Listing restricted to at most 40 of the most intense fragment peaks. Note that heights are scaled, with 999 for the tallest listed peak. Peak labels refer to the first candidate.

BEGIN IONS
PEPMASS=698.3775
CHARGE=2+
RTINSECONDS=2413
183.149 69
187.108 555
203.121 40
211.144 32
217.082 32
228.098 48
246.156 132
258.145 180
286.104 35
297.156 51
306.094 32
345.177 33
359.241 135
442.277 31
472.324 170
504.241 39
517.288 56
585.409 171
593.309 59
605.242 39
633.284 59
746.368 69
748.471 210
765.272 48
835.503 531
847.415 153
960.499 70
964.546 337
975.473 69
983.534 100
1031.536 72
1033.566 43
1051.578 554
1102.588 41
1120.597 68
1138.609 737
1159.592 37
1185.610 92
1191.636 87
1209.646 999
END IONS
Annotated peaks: y_2+ at 246.16, y_3+ at 359.24, y_4+ at 472.32, y_5+ at 585.41, y_6+ at 748.47, y_7+ at 835.50, y_8+ at 964.55, y_9+ at 1051.58, y_10+ at 1138.61, y_11+ at 1209.65, b_2+ at 187.11, b_3+ at 258.15, b_4+ at 345.18, y_9-H2O+ at 1033.57, y_9-H2O++ at 517.29, y_10-H2O+ at 1120.60, y_11-H2O+ at 1191.64, internal SE at 217.08
First choice: SVASSESYLLLAR - high
Mods: none
Calculated mass: 1394.7405 Da
Explained intensity: 80%
Bond coverage: 10 of 12
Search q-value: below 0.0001
Species: Chaetomium thermophilum
Precursor neutral mass: 1394.740 Da

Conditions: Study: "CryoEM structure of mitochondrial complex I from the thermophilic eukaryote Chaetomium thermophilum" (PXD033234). The biological source of the sample is Thermochaetoides thermophila. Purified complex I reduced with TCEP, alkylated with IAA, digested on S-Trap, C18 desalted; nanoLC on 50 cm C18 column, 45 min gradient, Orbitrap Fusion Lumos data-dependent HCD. The sample: material: purified mitochondrial complex I. Proteins were cut into peptides with trypsin. Instrument = Orbitrap Fusion Lumos; fragmentation = HCD.